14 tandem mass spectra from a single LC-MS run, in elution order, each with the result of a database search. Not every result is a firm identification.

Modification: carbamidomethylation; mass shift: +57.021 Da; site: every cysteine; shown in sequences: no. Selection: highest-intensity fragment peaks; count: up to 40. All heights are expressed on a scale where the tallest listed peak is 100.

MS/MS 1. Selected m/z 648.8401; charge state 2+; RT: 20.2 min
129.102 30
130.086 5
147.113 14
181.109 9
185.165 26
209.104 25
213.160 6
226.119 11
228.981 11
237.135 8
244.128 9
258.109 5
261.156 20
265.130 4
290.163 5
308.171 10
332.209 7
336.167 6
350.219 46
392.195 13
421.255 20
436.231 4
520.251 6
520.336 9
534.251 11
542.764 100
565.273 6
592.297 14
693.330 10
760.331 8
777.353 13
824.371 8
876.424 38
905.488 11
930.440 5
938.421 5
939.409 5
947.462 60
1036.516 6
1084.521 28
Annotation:
ion	m/z
y1-H2O	129.10
y1-NH3	130.09
y1	147.11
y2-NH3	244.13
y2	261.16
b3-H2O	290.16
b3	308.17
b4	436.23
b10	1036.52
Top candidate: HIGQIIADMGNK
Probability correct: 75%

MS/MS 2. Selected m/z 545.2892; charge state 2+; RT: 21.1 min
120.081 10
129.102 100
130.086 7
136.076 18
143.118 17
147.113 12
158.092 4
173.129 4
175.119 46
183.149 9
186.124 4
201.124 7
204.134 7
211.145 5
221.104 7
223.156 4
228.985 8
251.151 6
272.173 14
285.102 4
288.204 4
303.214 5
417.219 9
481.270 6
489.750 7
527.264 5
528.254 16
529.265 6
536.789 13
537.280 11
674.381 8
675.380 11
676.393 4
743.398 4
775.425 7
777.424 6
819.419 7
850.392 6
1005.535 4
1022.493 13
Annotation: none made
Top candidate: unassigned

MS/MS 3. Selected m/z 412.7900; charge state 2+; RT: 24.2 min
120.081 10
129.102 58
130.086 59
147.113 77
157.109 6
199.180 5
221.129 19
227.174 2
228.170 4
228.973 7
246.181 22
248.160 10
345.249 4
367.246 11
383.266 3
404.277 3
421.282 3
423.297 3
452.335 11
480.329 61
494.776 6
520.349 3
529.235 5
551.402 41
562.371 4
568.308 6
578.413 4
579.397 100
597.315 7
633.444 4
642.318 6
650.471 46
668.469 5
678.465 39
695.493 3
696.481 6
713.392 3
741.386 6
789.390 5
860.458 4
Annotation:
ion	m/z
y1-H2O	129.10
y1-NH3	130.09
y1	147.11
int LI-CO	199.18
int LI	227.17
y2-H2O	228.17
y2	246.18
y3	345.25
b3	367.25
parent-NH3^2	404.28
int PLIV	423.30
a4	452.34
b4	480.33
a5	551.40
b5-NH3	562.37
b5	579.40
a6	650.47
y6	668.47
b6	678.47
Top candidate: RPLIVVK
Probability correct: 90%
Chemical formula: C39H73N11O8 | Calculated mass: 823.5644 Da | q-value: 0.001

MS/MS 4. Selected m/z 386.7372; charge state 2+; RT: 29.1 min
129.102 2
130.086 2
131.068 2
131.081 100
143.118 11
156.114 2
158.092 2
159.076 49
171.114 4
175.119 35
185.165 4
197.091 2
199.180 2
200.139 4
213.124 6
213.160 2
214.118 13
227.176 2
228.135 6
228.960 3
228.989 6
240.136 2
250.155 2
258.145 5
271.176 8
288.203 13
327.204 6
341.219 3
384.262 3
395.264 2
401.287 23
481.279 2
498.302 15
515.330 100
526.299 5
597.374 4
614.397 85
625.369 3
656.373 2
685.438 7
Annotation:
ion	m/z
a2	131.08
int AV-CO	143.12
y1-NH3	158.09
b2	159.08
int AV	171.11
y1	175.12
int LI-CO	199.18
int NL-CO	200.14
int VN	214.12
int LI	227.18
int NL	228.14
b3-H2O	240.14
b3	258.15
y2-NH3	271.18
y2	288.20
int VNL	327.20
int NLI	341.22
y3-NH3	384.26
y3	401.29
y4-NH3	498.30
y4	515.33
y5-NH3	597.37
y5	614.40
y6	685.44
Top candidate: SAVNLIR
Probability correct: 95%
Chemical formula: C33H61N11O10 | Calculated mass: 771.4603 Da | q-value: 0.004

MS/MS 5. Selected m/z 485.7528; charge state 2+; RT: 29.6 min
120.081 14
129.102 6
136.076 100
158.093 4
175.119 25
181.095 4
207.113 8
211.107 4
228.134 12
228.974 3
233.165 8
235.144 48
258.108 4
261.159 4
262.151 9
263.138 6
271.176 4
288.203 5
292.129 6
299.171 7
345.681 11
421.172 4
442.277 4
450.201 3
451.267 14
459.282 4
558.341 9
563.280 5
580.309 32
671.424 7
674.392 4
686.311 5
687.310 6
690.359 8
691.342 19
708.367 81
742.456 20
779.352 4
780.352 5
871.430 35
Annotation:
ion	m/z
imm Y	136.08
y1-NH3	158.09
y1	175.12
a2	235.14
int QE	258.11
b2	263.14
y2-NH3	271.18
y2	288.20
int YQ	292.13
y5-H2O^2	345.68
int YQE	421.17
y3	451.27
y4-NH3	563.28
y4	580.31
y5-H2O	690.36
y5-NH3	691.34
y5	708.37
y6	871.43
Top candidate: VYQEYLR
Probability correct: 99%
Chemical formula: C45H67N11O13 | Calculated mass: 969.4920 Da | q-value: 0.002

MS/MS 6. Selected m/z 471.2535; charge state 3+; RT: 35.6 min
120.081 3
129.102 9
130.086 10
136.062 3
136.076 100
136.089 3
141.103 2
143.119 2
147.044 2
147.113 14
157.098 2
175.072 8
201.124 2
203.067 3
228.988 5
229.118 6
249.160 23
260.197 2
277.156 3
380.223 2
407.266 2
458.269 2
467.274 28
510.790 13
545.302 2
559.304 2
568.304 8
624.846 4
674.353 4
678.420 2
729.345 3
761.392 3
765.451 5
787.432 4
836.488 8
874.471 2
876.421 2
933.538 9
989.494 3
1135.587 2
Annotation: none made
Top candidate: unknown

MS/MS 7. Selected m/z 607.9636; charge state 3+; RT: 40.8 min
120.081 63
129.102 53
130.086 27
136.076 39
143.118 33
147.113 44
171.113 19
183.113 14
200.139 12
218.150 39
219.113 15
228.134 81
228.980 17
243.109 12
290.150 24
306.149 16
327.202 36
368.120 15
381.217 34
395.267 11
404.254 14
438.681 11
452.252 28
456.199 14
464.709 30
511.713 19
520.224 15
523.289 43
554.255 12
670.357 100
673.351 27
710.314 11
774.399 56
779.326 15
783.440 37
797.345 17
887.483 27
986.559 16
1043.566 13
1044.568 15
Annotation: none made
Top candidate: no confident match

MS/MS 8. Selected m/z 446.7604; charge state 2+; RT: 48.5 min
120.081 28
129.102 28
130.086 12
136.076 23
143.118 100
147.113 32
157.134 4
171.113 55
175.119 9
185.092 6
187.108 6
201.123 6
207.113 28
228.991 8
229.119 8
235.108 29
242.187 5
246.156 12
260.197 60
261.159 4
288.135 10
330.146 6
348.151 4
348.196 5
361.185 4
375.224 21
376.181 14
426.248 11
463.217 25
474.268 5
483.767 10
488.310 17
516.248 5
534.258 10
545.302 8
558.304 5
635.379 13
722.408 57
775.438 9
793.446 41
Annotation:
ion	m/z
imm F	120.08
y1-H2O	129.10
y1-NH3	130.09
a2	143.12
y1	147.11
b2	171.11
int VE-CO	201.12
int SF-CO	207.11
int VE	229.12
int SF	235.11
y2-H2O	242.19
y2	260.20
int SFVE	463.22
y4	488.31
y5	635.38
y6	722.41
Top candidate: IGSFVEIK
Probability correct: 85%
Chemical formula: C42H69N9O12 | Calculated mass: 891.5066 Da | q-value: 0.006

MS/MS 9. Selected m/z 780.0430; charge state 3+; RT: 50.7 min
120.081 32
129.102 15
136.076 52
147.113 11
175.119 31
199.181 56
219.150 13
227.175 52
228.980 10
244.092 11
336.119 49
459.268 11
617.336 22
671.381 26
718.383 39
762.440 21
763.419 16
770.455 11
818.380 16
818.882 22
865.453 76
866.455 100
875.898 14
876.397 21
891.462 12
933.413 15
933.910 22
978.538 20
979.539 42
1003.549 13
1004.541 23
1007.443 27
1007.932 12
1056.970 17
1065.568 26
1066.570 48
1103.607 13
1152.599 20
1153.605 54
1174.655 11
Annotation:
ion	m/z
imm F	120.08
y1-H2O	129.10
y1	147.11
a2	199.18
b2	227.18
b14^2	818.38
b14^2+i	818.88
Top candidate: LIIFDDGTEENEKMVQEAEK
Probability correct: 45%

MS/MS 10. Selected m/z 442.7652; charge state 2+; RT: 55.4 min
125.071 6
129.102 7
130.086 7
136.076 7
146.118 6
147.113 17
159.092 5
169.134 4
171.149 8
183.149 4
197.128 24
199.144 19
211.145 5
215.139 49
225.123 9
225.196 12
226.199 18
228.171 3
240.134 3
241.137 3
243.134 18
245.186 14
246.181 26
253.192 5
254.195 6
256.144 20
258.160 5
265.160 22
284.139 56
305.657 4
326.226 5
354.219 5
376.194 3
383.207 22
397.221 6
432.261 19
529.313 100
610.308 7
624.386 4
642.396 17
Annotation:
ion	m/z
y1-H2O	129.10
y1-NH3	130.09
y1	147.11
imm W	159.09
int LP-CO	183.15
int LP	211.15
a2	215.14
b2-H2O	225.12
y2-H2O	228.17
b2	243.13
y2	246.18
int PW-CO	256.14
y4^2	265.16
int PW	284.14
int PWV	383.21
int LPW	397.22
y3	432.26
y4	529.31
y5	642.40
Top candidate: ELLPWVK
Probability correct: 95%
Chemical formula: C44H69N9O10 | Calculated mass: 883.5167 Da | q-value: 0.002

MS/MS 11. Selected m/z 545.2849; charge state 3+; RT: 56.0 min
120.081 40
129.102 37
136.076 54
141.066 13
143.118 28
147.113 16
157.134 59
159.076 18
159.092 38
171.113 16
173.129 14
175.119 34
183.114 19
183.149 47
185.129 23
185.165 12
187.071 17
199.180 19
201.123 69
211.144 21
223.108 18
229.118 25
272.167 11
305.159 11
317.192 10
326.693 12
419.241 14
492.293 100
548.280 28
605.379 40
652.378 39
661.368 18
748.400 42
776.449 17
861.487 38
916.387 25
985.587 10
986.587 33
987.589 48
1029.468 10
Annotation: none made
Top candidate: unknown

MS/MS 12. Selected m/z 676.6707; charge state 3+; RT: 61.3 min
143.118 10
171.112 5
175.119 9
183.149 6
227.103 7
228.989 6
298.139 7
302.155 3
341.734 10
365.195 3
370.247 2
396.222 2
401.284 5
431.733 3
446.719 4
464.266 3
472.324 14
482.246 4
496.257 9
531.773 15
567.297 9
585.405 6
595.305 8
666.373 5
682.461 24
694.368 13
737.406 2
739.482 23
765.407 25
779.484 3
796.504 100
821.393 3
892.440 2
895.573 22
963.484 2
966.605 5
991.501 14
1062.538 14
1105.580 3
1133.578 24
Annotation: none made
Top candidate: not identified

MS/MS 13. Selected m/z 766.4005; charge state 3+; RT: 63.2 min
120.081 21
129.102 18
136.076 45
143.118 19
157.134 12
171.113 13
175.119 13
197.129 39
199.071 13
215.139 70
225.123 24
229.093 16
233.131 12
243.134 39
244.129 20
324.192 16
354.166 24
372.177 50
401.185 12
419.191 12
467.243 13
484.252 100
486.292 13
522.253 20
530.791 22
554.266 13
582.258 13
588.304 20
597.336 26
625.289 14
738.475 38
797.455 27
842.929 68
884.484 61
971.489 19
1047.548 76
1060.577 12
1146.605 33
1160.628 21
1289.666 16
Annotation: none made
Top candidate: unknown

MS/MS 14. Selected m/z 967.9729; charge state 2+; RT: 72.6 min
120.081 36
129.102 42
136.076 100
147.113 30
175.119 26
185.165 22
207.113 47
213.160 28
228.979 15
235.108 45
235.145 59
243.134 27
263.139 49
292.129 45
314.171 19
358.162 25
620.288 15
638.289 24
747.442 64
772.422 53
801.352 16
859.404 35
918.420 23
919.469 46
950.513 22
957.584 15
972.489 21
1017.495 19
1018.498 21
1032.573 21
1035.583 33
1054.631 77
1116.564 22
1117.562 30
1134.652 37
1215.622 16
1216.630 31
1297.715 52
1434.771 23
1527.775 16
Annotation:
ion	m/z
imm F	120.08
y1-H2O	129.10
y1	147.11
y7	859.40
y8	972.49
Top candidate: NSIECFLVLPDEEIEK
Probability correct: 60%

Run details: Conditions of this sample: organism: Metallosphaera javensis; material: whole cells; treatment: none (host monoculture). Proteins were digested with trypsin. The fragmentation method was HCD, and the measurements were made on Orbitrap Exploris 480.